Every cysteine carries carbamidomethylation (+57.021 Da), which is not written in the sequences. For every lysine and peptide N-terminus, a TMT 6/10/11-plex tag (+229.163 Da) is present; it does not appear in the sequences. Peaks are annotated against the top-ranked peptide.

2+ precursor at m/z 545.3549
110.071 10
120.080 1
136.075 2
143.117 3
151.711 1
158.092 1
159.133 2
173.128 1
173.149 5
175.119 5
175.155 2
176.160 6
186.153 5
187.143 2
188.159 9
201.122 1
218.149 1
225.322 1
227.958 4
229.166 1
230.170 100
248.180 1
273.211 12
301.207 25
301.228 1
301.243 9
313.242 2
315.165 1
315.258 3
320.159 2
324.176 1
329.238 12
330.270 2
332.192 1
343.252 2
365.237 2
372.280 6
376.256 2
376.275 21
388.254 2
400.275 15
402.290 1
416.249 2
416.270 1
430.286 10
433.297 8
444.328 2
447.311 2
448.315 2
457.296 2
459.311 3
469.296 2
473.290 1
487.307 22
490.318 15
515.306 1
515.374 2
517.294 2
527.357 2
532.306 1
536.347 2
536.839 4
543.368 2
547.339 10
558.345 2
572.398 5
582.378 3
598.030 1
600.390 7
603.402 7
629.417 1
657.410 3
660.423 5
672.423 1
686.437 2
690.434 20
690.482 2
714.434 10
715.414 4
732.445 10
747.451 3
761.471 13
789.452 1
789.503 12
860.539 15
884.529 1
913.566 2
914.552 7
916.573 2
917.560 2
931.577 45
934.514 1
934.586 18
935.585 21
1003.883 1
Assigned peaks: cleaved tag at 230.170, a1 at 315.258, b1 at 343.252, y1 at 376.275, a2 at 402.290, y2-17 at 416.270, b2 at 430.286, y2 at 433.297, precursor-18^2 at 536.347, precursor-17^2 at 536.839, b4 at 558.345, a5 at 629.417, b5 at 657.410, y5 at 660.423, a6 at 686.437, b6 at 714.434, y6 at 747.451
Candidates, best first:
1) ISAGVGK (tentative)
2) ISGAVGK (doubtful)

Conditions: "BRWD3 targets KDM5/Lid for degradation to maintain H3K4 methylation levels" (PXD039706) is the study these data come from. The sample was obtained from Drosophila melanogaster. Sample conditions: material: embryos; time: 18-24 h after egg laying; extract: anti-HA immunoprecipitation; mixed conditions: BRWD3-HA IP and Oregon-R control IP, 3 replicates each. Enzyme: trypsin. Instrument: Orbitrap Fusion (fragmentation by HCD).